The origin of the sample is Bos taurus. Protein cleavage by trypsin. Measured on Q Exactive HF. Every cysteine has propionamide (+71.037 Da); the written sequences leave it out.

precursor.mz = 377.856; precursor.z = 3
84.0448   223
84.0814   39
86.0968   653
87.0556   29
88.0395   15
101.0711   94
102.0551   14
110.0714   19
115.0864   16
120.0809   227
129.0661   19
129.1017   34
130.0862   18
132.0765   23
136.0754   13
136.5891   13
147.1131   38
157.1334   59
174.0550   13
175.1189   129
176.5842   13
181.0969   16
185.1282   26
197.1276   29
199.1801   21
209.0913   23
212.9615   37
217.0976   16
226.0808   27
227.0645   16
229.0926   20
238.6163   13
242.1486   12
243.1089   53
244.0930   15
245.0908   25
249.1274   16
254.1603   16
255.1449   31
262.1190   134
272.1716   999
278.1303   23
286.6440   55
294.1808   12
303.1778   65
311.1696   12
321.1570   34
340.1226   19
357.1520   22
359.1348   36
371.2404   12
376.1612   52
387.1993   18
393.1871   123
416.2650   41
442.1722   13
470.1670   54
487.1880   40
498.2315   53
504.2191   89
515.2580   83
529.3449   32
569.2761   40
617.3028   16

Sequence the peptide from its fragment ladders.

Precursor neutral mass is 1130.546 Da (m/z 377.856, charge state 3+).

y ladder from the C-terminus, baseline water + proton = 19.018:
y1 175.1189: +156.1011 = R
y2 272.1716: +97.0527 = P
y3 387.1993: +115.0277 = D
y4 515.2580: +128.0587 = Q
Intact peptide (MH+) less the final y ion: 616.30 = a gap of unknown composition

b ions in order from the N-terminus, measured from a proton (1.007):
b2 262.1190: +261.1117 = possibly F + N
b3 376.1612: +114.0422 = N
b4 504.2191: +128.0579 = Q
b5 617.3028: +113.0837 = L/I

From these steps alone: [261.1117]NQLQDPR. Read L as L or I.

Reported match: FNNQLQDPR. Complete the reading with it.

FN accounts for the 261.1117 gap (calc. 261.111).
The whole peptide comes to 1130.547 Da, against 1130.546 measured.

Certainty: confident, 99%
Interpreted peaks:
* 175.12 = y1
* 272.17 = y2
* 136.59 = y2++
* 387.20 = y3
* 515.26 = y4
* 262.12 = b2
* 376.16 = b3
* 504.22 = b4
* 617.30 = b5
* 254.16 = y2-H2O
* 255.14 = y2-NH3
* 498.23 = y4-NH3
* 249.13 = y4-H2O++
* 245.09 = b2-NH3
* 359.13 = b3-NH3
* 487.19 = b4-NH3
* 229.09 = int NN
* 242.15 = int QL
* 243.11 = int NQ
* 244.09 = int QD
* 357.15 = int NNQ
* 84.04 = Imm-Q-NH3
* 86.10 = Imm-L/I
* 87.06 = Imm-N
* 88.04 = Imm-D
* 101.07 = Imm-Q
* 120.08 = Imm-F